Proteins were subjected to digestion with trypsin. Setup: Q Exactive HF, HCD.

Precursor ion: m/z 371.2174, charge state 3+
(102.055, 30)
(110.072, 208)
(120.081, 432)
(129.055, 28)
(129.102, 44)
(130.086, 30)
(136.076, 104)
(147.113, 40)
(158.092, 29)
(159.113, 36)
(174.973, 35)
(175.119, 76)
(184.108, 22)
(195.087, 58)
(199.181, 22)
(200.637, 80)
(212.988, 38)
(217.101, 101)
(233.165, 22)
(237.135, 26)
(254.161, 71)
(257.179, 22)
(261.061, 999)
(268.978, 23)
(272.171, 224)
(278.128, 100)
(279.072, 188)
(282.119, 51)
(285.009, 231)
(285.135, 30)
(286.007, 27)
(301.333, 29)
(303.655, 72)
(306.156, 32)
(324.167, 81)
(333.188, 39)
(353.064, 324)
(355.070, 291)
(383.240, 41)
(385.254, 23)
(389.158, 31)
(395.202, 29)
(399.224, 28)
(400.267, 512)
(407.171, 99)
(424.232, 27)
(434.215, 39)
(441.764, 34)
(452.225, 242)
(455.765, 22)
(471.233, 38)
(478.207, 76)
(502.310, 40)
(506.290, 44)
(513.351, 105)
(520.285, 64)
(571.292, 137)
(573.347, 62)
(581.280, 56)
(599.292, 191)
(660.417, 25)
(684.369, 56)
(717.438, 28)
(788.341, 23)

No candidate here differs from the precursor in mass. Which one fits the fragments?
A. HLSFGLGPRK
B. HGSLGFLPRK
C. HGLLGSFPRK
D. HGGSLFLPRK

Candidate B.

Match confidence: 0.99
Ions assigned: y1 = 147.113, y3 = 400.267, y3++ = 200.637, y4 = 513.351, y4++ = 257.179, y5 = 660.417, y6 = 717.438, b2 = 195.087, b3 = 282.119, b4 = 395.202, b5 = 452.225, b6 = 599.292, y1-H2O = 129.102, y1-NH3 = 130.086, y3-NH3 = 383.240, b5-H2O = 434.215, b6-H2O = 581.280, a5 = 424.232, H immonium = 110.072, F immonium = 120.081
Likely co-fragmented peptide: SVHFYAECR (3+), giving y1 = 175.119, y2 = 278.128, b3 = 324.167, y3 = 407.171, b4 = 471.233, y4 = 478.207, y6 = 788.341